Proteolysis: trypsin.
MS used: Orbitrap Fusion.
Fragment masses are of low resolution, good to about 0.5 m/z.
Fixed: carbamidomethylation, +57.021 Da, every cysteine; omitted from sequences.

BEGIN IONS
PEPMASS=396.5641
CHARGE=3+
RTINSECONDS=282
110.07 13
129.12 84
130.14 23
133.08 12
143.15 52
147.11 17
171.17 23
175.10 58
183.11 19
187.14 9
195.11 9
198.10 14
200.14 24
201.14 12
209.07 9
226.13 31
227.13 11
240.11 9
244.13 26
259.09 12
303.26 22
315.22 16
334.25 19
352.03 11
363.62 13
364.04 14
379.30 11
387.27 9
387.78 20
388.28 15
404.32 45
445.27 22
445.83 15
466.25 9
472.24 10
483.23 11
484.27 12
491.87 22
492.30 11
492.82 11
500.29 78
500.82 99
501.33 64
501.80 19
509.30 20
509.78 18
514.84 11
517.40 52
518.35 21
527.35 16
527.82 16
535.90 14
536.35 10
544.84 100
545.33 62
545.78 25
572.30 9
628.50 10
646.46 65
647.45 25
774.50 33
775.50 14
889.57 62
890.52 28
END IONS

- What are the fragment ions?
  y(1) +R 175.10 | y(2) +K 303.26 | y(3) +T 404.32 | y(4) +L 517.40 | y(5) +E 646.46 | y(6) +K 774.50 | y(6)^2 387.78 | y(7) +D 889.57 | y(7)^2 445.27 | y(8)^2 +Q 509.30 | y(9)^2 +A 544.84 | b(2) +VA 171.17 | y(3)-NH3 387.27 | a(2) 143.15 | y(4) iso1 518.35 | y(5) iso1 647.45 | y(6) iso1 775.50 | y(7) iso1 890.52

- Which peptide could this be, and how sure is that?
  VAQDKELTKR, secure, 99%

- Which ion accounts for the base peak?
  The peak at m/z 544.84 belongs to y(9)^2, i.e. the last 9 residues (AQDKELTKR), charge 2+.

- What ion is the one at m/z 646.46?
  You are looking at y(5) at m/z 646.46, which corresponds to the last 5 residues (ELTKR), charge 1+.